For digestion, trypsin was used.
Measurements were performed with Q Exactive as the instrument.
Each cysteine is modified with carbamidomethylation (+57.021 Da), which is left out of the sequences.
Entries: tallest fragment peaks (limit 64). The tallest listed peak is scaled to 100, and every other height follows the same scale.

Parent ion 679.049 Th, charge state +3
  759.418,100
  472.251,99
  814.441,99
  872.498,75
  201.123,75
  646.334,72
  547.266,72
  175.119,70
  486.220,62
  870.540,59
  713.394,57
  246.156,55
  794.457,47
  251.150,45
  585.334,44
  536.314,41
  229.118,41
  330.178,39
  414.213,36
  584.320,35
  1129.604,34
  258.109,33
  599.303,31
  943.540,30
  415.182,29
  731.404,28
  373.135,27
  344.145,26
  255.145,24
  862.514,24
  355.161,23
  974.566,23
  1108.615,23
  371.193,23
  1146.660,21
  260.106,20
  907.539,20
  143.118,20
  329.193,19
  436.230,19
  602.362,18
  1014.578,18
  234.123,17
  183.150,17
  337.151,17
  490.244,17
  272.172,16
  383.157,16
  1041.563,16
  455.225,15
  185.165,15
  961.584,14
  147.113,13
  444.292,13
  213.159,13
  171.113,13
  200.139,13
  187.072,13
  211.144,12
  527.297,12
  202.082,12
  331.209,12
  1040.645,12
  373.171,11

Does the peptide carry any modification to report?
No modification to report.

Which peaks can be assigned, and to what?
  175.12 y1
  246.16 y2
  472.25 y4
  585.33 y5
  713.39 y6
  814.44 y7
  1041.56 y9
  251.15 b2
  414.21 b3
  527.30 b4
  584.32 b5
  794.46 b7
  907.54 b8
  1108.62 b10
  455.23 y4-NH3
  255.15 b4-H2O²⁺

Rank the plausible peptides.
LHYLGPLLSNLTQLPEAR
How sure: near certain
Also possible: none in contention

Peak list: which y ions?
y1, y2, y4, y5, y6, y7 and y9.